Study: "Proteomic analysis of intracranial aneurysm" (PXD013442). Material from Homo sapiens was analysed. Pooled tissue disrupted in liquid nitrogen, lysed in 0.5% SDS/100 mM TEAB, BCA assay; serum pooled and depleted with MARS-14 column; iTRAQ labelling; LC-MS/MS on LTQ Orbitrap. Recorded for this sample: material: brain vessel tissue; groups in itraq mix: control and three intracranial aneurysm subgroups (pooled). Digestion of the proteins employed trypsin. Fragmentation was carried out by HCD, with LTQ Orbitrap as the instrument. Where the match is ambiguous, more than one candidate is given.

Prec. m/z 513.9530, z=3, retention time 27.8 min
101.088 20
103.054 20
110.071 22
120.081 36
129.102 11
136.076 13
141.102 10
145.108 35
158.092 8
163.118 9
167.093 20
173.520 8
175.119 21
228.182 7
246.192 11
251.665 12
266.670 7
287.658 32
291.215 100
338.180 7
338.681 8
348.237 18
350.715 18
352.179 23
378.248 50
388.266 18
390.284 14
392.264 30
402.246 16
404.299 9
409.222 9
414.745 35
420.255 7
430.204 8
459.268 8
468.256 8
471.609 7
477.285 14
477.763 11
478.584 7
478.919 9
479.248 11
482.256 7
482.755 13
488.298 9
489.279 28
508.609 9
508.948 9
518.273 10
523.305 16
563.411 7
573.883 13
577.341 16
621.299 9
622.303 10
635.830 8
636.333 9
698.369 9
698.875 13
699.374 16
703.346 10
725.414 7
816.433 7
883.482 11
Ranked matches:
1) (itraq4)-ASRDEIFAQSK(itraq4) (very high, 99%)
PTMs: an iTRAQ 4-plex tag on the N-terminus and an iTRAQ 4-plex tag on K11; Molecular formula: C61[13C]6H110N18[15N]2O21; Theoretical neutral mass: 1538.8296 Da; Matched intensity: 35%; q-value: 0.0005; Protein: Myosin-10 (MYH10, P35580); Protein's organism: Homo sapiens
Annotation: imm(F) 120.081, tag ion 145.108, b4^2 287.658, y1 291.215, b5^2 352.179, y2 378.248, b7^2 482.256, y3-H2O 488.298, y3-NH3 489.279, y4 577.341, b5 703.346, b6 816.433